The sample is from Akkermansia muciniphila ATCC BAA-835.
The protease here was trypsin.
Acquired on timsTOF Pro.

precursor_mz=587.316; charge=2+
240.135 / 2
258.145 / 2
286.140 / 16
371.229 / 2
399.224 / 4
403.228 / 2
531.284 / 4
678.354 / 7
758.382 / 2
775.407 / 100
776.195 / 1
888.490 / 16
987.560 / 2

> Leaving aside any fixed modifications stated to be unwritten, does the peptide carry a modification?
The answer is no.

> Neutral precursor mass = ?
A neutral mass of 1172.617 Da follows from (m/z − 1.00728) × 2.

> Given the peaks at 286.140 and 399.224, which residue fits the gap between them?
The spacing of 113.084 matches leucine or isoleucine (L/I), whose residue mass is 113.084.

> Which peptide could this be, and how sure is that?
ADVLPFQLDR 0.99

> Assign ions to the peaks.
{"258.145": "a3", "286.140": "b3", "371.229": "a4", "399.224": "b4", "403.228": "y3", "531.284": "y4", "678.354": "y5", "758.382": "y6-NH3", "775.407": "y6", "888.490": "y7", "987.560": "y8"}

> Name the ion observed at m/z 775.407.
That's y6 at m/z 775.407, in other words the last 6 residues (PFQLDR), charge 1+.

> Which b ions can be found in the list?
b3 and b4.

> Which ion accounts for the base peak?
Assignment for m/z 775.407: y6, i.e. the last 6 residues (PFQLDR), charge 1+.

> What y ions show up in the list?
y3, y4, y5, y6, y7 and y8.